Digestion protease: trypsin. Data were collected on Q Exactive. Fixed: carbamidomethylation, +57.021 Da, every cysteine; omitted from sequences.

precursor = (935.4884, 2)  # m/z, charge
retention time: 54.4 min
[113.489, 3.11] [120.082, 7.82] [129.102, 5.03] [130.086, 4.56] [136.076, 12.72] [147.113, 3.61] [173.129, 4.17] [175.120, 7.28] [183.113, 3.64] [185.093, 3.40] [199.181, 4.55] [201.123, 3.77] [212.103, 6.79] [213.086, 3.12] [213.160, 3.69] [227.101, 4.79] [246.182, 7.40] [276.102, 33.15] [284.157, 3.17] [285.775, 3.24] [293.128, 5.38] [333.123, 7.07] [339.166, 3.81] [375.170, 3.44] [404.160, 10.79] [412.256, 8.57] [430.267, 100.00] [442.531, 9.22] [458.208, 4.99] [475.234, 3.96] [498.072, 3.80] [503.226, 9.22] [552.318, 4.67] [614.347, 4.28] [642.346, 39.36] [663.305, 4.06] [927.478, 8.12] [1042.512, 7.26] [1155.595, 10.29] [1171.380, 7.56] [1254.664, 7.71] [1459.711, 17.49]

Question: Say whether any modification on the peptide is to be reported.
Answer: Yes, report oxidation on M3.

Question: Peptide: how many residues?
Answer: The peptide has 18 residues.

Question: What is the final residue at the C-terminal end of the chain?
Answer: Lysine, i.e. K.

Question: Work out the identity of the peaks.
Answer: 147.11 = y(1) | 246.18 = y(2) | 430.27 = y(4) | 642.35 = y(6) | 927.48 = y(9) | 1042.51 = y(10) | 1155.60 = y(11) | 1254.66 = y(12) | 276.10 = b(3) | 404.16 = b(4) | 503.23 = b(5) | 129.10 = y(1)-H2O | 130.09 = y(1)-NH3 | 412.26 = y(4)-H2O | 212.10 = b(3)-CH4SO | 552.32 = b(6)-CH4SO | 475.23 = a(5) | 185.09 = int PS | 213.09 = int PD | 213.16 = int VL | 333.12 = int GM(+15.99)Q | 375.17 = int M(+15.99)QV

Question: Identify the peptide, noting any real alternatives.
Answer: {"AGM(+15.99)QVLVIDGVEPDPSVK": "99%"}

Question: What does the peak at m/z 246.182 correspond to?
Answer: That peak, m/z 246.182, is y(2): the last 2 residues (VK), charge 1+.

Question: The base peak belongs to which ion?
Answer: That peak, m/z 430.267, is y(4): the last 4 residues (PSVK), charge 1+.

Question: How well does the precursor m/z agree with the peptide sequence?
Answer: Theoretical m/z 935.4850; mass error +3.7 ppm.